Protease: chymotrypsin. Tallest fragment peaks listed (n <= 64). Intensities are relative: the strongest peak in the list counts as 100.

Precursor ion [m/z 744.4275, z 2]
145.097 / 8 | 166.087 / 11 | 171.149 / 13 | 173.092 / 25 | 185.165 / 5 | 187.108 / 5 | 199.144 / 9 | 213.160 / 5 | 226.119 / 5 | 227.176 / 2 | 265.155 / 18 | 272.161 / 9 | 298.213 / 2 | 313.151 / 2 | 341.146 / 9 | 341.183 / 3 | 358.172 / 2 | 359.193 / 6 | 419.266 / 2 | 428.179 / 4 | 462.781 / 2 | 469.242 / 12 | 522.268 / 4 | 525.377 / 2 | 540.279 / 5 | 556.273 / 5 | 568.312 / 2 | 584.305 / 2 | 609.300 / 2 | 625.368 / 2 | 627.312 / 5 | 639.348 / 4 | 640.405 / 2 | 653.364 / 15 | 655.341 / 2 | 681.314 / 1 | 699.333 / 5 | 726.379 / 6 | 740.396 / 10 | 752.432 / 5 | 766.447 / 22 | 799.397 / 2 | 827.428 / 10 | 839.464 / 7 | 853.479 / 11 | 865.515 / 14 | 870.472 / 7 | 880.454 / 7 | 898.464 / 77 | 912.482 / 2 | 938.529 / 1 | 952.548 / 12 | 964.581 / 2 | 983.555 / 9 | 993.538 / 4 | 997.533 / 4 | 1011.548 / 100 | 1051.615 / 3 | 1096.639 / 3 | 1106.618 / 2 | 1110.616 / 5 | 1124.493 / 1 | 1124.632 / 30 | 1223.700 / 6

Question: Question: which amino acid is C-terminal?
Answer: F, phenylalanine.

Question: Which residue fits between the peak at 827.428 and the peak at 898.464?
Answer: The difference is 71.036, which corresponds to alanine (A), residue mass 71.037.

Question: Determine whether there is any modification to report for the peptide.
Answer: The answer is no.

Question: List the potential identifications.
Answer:
  TAVSPQDKAIIVVF, probability 99%

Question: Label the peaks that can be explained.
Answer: {"145.10": "a2", "166.09": "y1", "171.15": "internal VV-28", "173.09": "b2", "185.17": "internal IV-28", "187.11": "internal VS", "199.14": "internal VV", "213.16": "internal IV", "226.12": "internal PQ", "227.18": "internal II", "265.16": "y2", "272.16": "b3", "298.21": "internal AII", "313.15": "internal SPQ", "341.15": "internal PQD", "341.18": "b4-18", "359.19": "b4", "428.18": "internal SPQD", "469.24": "internal PQDK", "540.28": "internal PQDKA", "584.31": "b6", "653.36": "internal PQDKAI", "699.33": "b7", "827.43": "b8", "870.47": "a9", "880.45": "b9-18", "898.46": "b9", "983.56": "a10", "993.54": "b10-18", "1011.55": "b10", "1096.64": "a11", "1106.62": "b11-18", "1124.63": "b11", "1223.70": "b12"}

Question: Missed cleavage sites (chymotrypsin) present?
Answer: No missed sites.

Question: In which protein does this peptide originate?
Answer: Fungal lipase-type domain-containing protein (CELE_T21H3.1, H2KZV5), residues 90 to 103.

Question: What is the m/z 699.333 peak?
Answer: The ion b7 gives the peak at m/z 699.333; it corresponds to the first 7 residues (TAVSPQD), charge 1+.